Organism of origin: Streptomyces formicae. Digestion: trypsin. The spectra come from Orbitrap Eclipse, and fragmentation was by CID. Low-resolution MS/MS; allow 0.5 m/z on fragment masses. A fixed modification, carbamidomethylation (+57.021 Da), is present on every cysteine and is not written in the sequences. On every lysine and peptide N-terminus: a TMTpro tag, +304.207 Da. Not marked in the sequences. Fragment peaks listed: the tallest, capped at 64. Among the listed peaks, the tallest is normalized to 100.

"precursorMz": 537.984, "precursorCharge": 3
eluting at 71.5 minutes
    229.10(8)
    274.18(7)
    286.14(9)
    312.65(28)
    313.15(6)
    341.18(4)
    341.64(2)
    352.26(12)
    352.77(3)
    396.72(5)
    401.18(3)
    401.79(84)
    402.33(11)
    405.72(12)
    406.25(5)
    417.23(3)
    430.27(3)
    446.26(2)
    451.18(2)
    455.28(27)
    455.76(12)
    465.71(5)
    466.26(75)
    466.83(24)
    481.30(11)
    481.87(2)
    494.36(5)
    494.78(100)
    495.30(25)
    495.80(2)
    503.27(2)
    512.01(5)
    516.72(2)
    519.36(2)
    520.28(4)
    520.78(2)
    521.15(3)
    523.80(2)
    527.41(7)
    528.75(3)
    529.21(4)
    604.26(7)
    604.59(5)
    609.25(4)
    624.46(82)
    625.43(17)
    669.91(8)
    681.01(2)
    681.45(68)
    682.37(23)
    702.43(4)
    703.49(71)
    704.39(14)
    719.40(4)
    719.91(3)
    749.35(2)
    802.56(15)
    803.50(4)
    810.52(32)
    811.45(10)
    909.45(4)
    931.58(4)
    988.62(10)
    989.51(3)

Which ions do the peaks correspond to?
274.18 (y2) | 430.27 (y4) | 527.41 (y5) | 624.46 (y6) | 312.65 (y6^2) | 681.45 (y7) | 341.18 (y7^2) | 810.52 (y8) | 405.72 (y8^2) | 455.28 (y9^2) | 703.49 (b4) | 352.26 (b4^2) | 802.56 (b5) | 401.79 (b5^2) | 931.58 (b6) | 466.26 (b6^2) | 988.62 (b7) | 494.78 (b7^2) | 669.91 (b11^2) | 625.43 (y6 iso1) | 682.37 (y7 iso1) | 704.39 (b4 iso1) | 803.50 (b5 iso1) | 811.45 (y8 iso1) | 989.51 (b7 iso1)

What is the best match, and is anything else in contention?
ADLVVEGPPGVVR (99%)